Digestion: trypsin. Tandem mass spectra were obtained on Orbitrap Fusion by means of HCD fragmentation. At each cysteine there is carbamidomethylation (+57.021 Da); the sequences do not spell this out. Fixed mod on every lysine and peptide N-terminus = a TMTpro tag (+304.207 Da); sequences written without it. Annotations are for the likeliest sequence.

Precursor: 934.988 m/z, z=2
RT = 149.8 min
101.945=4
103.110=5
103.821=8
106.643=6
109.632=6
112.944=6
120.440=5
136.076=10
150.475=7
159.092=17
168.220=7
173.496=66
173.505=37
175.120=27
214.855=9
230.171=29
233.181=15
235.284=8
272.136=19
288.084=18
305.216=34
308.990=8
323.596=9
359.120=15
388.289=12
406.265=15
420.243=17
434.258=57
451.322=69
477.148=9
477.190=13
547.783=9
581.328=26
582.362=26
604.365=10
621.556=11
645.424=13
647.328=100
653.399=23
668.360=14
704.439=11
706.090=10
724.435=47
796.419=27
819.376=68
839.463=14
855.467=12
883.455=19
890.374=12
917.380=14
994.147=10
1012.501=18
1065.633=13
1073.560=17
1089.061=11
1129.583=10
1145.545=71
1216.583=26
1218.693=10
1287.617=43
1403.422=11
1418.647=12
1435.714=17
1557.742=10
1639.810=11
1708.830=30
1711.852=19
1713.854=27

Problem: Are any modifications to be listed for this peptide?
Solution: No, none.

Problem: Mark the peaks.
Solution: 305.216 is tag ion | 406.265 is a1 | 434.258 is b1 | 451.322 is y1 | 581.328 is b2 | 582.362 is y2 | 653.399 is y3 | 668.360 is b3 | 724.435 is y4 | 796.419 is b4 | 839.463 is y5 | 883.455 is b5 | 1012.501 is b6-H2O | 1073.560 is y7 | 1145.545 is b7 | 1216.583 is b8 | 1287.617 is b9 | 1418.647 is b10 | 1435.714 is y10

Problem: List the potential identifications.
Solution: EFSQSFDAAMK
How sure: almost certain, 99%

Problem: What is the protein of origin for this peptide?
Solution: Ubiquitin carboxyl-terminal hydrolase isozyme L5 (Uchl5, Q9WUP7), residues 116 to 126.

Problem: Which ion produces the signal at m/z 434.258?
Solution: The identity of the m/z 434.258 peak is b1: the first residue (E), charge 1+.

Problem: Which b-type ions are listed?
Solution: b1, b2, b3, b4, b5, b7, b8, b9 and b10.